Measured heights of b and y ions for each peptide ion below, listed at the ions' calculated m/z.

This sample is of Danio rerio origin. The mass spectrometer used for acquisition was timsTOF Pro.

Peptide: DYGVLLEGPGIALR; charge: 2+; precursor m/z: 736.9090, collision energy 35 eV
(279.098, 75) = b2|(336.119, 37) = b3|(359.240, 100) = y3|(435.187, 76) = b4|(548.271, 49) = b5|(626.398, 65) = y6
(661.356, 18) = b6|(683.420, 20) = y7|(790.398, 51) = b7|(812.462, 98) = y8|(925.547, 41) = y9|(1038.631, 39) = y10

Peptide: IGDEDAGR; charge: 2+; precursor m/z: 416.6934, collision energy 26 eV
(232.140, 14) = y2|(286.140, 24) = b3|(303.178, 72) = y3|(418.204, 26) = y4|(547.247, 36) = y5|(662.274, 42) = y6
(719.295, 100) = y7

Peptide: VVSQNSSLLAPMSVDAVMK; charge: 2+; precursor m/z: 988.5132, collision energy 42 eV
(278.153, 9) = y2|(286.176, 17) = b3|(377.222, 12) = y3|(414.235, 18) = b4|(448.259, 11) = y4|(528.278, 30) = b5
(563.286, 33) = y5|(615.310, 17) = b6|(662.354, 22) = y6|(702.342, 21) = b7|(749.386, 26) = y7|(815.426, 19) = b8
(928.510, 20) = b9|(977.479, 100) = y9|(999.547, 29) = b10|(1048.517, 5) = y10|(1161.601, 13) = y11|(1227.640, 7) = b12
(1274.685, 12) = y12|(1361.717, 10) = y13

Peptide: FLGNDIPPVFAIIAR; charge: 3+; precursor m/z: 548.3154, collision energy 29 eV
(246.156, 29) = y2|(261.160, 27) = b2|(318.181, 37) = b3|(345.719, 100) = y6^2+|(359.240, 37) = y3|(432.224, 5) = b4
(443.779, 86) = y8^2+|(472.324, 55) = y4|(492.305, 52) = y9^2+|(543.361, 62) = y5|(547.251, 63) = b5|(548.847, 37) = y10^2+
(660.335, 65) = b6|(690.430, 20) = y6|(757.388, 60) = b7|(789.498, 26) = y7|(854.441, 11) = b8|(886.551, 37) = y8
(953.509, 31) = b9|(983.604, 22) = y9

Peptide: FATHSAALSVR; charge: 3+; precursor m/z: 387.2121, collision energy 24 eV
(274.187, 19) = y2|(361.219, 81) = y3|(420.738, 100) = y8^2+|(457.219, 5) = b4|(471.262, 22) = y9^2+|(474.303, 48) = y4
(506.780, 37) = y10^2+|(544.251, 28) = b5|(545.341, 68) = y5|(615.289, 17) = b6|(616.378, 45) = y6|(686.326, 52) = b7
(703.410, 86) = y7|(840.469, 24) = y8